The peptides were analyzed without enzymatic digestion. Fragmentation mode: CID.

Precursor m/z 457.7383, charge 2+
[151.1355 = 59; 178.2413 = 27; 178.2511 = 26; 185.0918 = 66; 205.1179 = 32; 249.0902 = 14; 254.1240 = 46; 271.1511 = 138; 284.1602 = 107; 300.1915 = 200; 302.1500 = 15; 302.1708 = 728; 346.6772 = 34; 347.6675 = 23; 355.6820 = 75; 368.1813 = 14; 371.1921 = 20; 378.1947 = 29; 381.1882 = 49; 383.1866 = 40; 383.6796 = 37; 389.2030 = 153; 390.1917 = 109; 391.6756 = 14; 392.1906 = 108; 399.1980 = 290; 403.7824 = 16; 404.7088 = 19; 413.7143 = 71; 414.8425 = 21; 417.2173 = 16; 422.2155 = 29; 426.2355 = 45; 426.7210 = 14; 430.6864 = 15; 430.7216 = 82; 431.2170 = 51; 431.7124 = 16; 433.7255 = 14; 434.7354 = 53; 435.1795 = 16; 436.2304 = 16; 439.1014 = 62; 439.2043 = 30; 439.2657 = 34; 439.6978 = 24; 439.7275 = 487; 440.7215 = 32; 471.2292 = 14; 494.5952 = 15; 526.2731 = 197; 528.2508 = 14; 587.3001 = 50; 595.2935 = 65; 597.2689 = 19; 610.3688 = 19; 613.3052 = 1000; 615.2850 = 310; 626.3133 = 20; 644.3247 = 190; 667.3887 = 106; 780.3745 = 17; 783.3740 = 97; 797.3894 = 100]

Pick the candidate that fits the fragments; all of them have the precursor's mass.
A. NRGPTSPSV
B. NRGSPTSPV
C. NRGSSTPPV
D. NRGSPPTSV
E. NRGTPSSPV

A
Matched b and y fragment ions: 11 for A, 7 for B, 6 for C, 7 for D and 9 for E.

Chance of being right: 0.99
Matched peaks:
185.09: int. SP
205.12: y2+
254.12: b2-NH3+
271.15: b2+
284.16: y3-H2O+
302.17: y3+
346.68: b7-H2O++
355.68: b7++
371.19: y4-H2O+
389.20: y4+
390.19: b8-H2O++
399.20: b8++
526.27: b5+
587.30: y6+
595.29: b6-H2O+
613.31: b6+
626.31: y7-H2O+
644.32: y7+
797.39: b8+